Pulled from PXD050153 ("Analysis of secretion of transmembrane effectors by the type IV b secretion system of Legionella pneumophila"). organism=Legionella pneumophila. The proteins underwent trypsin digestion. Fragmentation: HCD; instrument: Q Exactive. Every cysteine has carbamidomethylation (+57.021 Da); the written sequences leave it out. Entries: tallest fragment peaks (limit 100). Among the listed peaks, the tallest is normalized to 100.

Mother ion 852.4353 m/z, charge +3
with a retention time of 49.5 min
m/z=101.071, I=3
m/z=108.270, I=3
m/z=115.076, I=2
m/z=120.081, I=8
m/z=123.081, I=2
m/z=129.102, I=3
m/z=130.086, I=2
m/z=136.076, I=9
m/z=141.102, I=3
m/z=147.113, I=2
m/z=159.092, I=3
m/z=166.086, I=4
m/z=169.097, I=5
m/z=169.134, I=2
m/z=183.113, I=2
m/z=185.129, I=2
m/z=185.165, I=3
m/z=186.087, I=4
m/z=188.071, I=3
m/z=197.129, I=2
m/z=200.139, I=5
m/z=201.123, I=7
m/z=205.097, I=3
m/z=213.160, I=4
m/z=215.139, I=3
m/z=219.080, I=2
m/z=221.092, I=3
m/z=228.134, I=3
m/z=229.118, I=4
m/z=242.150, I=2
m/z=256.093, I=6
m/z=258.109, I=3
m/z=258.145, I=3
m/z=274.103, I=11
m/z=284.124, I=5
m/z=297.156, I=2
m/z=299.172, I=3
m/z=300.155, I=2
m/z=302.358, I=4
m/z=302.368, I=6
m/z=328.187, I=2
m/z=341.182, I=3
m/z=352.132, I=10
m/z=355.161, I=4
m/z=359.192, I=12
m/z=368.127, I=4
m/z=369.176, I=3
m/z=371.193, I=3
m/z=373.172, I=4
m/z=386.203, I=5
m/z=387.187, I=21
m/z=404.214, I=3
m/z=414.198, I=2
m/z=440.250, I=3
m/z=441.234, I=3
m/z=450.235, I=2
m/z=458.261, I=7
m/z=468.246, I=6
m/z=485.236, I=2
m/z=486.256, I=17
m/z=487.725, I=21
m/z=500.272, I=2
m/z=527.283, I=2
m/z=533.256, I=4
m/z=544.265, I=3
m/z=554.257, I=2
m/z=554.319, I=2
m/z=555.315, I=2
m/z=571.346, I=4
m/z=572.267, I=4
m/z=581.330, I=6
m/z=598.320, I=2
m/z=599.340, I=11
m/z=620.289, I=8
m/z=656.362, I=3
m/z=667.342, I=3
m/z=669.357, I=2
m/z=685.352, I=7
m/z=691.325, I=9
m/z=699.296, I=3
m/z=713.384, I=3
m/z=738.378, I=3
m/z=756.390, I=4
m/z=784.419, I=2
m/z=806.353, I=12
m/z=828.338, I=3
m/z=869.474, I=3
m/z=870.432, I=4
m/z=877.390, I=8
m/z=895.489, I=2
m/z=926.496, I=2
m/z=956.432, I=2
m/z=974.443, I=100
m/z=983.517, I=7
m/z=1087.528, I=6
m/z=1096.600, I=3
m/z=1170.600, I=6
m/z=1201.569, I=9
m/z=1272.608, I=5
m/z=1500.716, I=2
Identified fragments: Imm-Q = 101.071 | y1-H2O+ = 129.102 | y1-NH3+ = 130.086 | internal PA-CO = 141.102 | y1+ = 147.113 | internal PA = 169.097 | internal SL-H2O = 183.113 | internal LA = 185.129 | internal IV-CO = 185.165 | internal AN = 186.087 | internal NL-CO = 200.139 | internal SL = 201.123 | internal IV = 213.160 | internal NL = 228.134 | internal DI = 229.118 | b3-H2O+ = 256.093 | internal EQ = 258.109 | y2-H2O+ = 258.145 | b3+ = 274.103 | internal PAD = 284.124 | internal LAN = 299.172 | internal ADL = 300.155 | internal DIV = 328.187 | internal PADA = 355.161 | a4+ = 359.192 | b4-H2O+ = 369.176 | internal LAAD = 371.193 | y3-H2O+ = 386.203 | b4+ = 387.187 | y3+ = 404.214 | internal DLAN = 414.198 | a5+ = 458.261 | b5-H2O+ = 468.246 | b5+ = 486.256 | y9++ = 487.725 | y4+ = 533.256 | y10++ = 544.265 | a6+ = 571.346 | b6-H2O+ = 581.330 | b6+ = 599.340 | y5+ = 620.289 | b7+ = 656.362 | y6+ = 691.325 | b8+ = 713.384 | y7+ = 806.353 | y8+ = 877.390 | b10-H2O+ = 895.489 | y9-H2O+ = 956.432 | y9+ = 974.443 | y10+ = 1087.528 | b13+ = 1170.600 | y11+ = 1201.569 | y12+ = 1272.608 | y14+ = 1500.716
Best candidate: GTDIVLGGSLAADLANLPADASEQEK
Certainty: 99%
Mods: none
Share of listed intensity explained: 71%
Bond coverage: 19 of 25
Protein's organism: Legionella pneumophila
Order taken from the database: G1-D3, S9-A12, Q24-E25